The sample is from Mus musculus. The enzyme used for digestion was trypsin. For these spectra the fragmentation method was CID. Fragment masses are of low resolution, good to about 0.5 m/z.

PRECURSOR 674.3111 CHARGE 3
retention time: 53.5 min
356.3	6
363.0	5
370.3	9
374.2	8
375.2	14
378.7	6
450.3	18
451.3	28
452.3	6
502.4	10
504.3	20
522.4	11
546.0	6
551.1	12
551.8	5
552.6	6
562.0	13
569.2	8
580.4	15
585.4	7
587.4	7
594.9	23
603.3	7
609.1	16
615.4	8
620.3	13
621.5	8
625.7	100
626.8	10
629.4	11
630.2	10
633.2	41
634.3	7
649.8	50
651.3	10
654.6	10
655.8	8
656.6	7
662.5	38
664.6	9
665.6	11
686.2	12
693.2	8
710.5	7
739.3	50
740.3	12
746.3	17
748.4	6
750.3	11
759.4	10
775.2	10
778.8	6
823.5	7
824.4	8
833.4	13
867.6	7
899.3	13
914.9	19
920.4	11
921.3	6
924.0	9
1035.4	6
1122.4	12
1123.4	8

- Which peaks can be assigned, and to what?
  y3 375.2
b7-H3PO4 2+ 502.4
y4 504.3
b7 2+ or b2-H2O 551.1
y10 2+ 562.0
b2 569.2
b8 2+ 594.9
b9-H2O 2+ 629.4
y5 633.2
y5 isotope 634.3
b4 739.3
b4 isotope 740.3
y6 746.3
b11-H2O 2+ 750.3
b11 2+ 759.4
y14 2+ or b12-H3PO4 2+ 775.2
y7 833.4
b5 899.3
b14-H2O 2+ 914.9
y8 920.4
y8 isotope 921.3
b14 2+ 924.0
y9 1035.4
y10 1122.4
y10 isotope 1123.4

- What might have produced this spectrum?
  {"(tmtpro)-S(ph)PGLC(cam)SDSSLEESLR": "99%"}